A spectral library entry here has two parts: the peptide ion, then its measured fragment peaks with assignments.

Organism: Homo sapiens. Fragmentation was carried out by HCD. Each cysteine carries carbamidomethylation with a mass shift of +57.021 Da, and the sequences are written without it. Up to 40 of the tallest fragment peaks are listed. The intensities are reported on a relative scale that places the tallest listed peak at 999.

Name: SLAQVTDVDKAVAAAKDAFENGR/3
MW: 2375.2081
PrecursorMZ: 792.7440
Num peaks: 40
120.0809 79 imm(F)
129.1024 282
173.1289 999 a2
175.1196 85 y1
183.0767 107
200.1035 367 int(AQ)
200.1397 120 int(KA)
201.1238 767 b2
228.1349 66 int(QV)
244.1296 118 int(DK)
272.1617 229 b3
272.1704 211
289.1877 145
299.1715 86 int(AQV)
313.1873 86 int(LAQ)
316.1511 101 int(VTD)
346.1839 124 y3
400.2195 213 b4
431.1770 98 int(TDVD)
475.2263 75 y4
540.2784 69
622.2936 133 y5
630.3117 131
693.3321 350 y6
724.3866 88 y14²⁺
729.3802 133
781.8997 68 y15²⁺
782.4039 102 y15²⁺ iso1
808.3595 393 y7
831.4349 83 y16²⁺
888.9495 74 y17²⁺
936.4554 205 y8
939.4725 239 y18²⁺
989.0079 182 y19²⁺
1007.4919 214 y9
1078.5289 203 y10
1149.5673 383 y11
1248.6357 262 y12
1319.6711 309 y13
1562.8057 74 y15
Probability: 99%

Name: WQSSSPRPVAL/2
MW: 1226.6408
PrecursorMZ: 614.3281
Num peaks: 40
115.0542 22
120.0809 38
130.0652 55
132.0807 91
132.1020 30 y1
159.0797 33
159.0919 578 imm(W)
170.0603 587
175.1191 25
187.0864 151
197.1275 30 int(PV)
198.0898 22
204.1132 203
215.1170 27
229.1191 26
268.1671 24 int(PVA)
270.1229 25
294.9516 42
298.1192 359 b2-NH3
315.1445 108 b2
323.5966 24
339.1465 25
356.0700 31
358.0688 45
390.1596 26 int(QSSS)
399.2588 36 y4
474.2406 29
512.2843 36 y10-H2O²⁺
531.2679 26
652.4125 249 y6
739.4442 167 y7
774.3531 30
800.4283 34
826.4810 179 y8
855.5045 27
895.4974 31 y9-H2O
913.5104 999 y9
913.6907 31
1024.5452 412 y10-NH3
1041.5688 31 y10
Probability: 99%

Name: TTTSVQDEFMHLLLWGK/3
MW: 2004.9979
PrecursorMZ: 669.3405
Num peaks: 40
110.0718 165 imm(H)
112.0762 171
120.0813 428 imm(F)
129.1026 398 y1-H2O
130.0866 999 y1-NH3
136.0760 556
147.1130 254 y1
157.0975 312
159.0919 247 imm(W)
159.1129 197
169.0974 170
175.1080 760 a2
185.0925 390 b2-H2O
186.1240 113 y2-H2O
187.1079 124 y2-NH3
189.0874 151 int(TS)
199.1808 116
203.1029 473 b2
204.1347 637 y2
235.1446 247
263.1394 275
270.1451 186
282.1817 198
286.1401 195 b3-H2O
390.2140 520 y3
503.2975 273 y4
616.3820 241 y5
623.6499 135
694.8551 115 y11²⁺
695.3575 129 y11²⁺ iso1
729.4672 202 y6
750.3762 377 y12-NH3²⁺
758.8833 192 y12²⁺
808.4192 153 y13²⁺
851.9350 192 y14²⁺
866.5258 250 y7
902.4636 137 y15²⁺
997.5644 168 y8
1144.6361 128 y9
1388.7070 153 y11
Probability: 99%

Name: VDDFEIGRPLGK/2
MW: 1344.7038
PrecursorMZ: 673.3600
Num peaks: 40
120.0813 177 imm(F)
129.1029 96 y1-H2O
147.1131 42 y1
169.0977 42
185.1653 39
187.1082 138 a2
204.1346 194 y2
215.1034 168 b2
235.1085 193 int(DF-CO)
263.1029 94 int(DF)
277.1184 132 int(FE)
330.1302 538 b3
378.1303 115 int(DDF)
392.1467 51 int(DFE)
414.2696 242 y4
435.2593 39
449.2035 131 a4
477.1992 93 b4
499.3019 41
507.1717 155 int(DDFE)
508.7976 166 y9²⁺
566.3117 325 y10²⁺
570.3692 84 y5
606.2394 194 b5
612.3828 55
619.3322 337
623.8264 212 y11²⁺
627.3943 999 y6
664.3588 100 parent-H2O²⁺
692.3384 42
740.4789 738 y7
869.5228 519 y8
932.4473 160 b8
1016.5930 228 y9
1103.5559 39
1115.5911 40
1131.6147 156 y10
1132.6168 195 y10 iso1
1143.5770 45
1246.6450 138 y11
Probability: 99%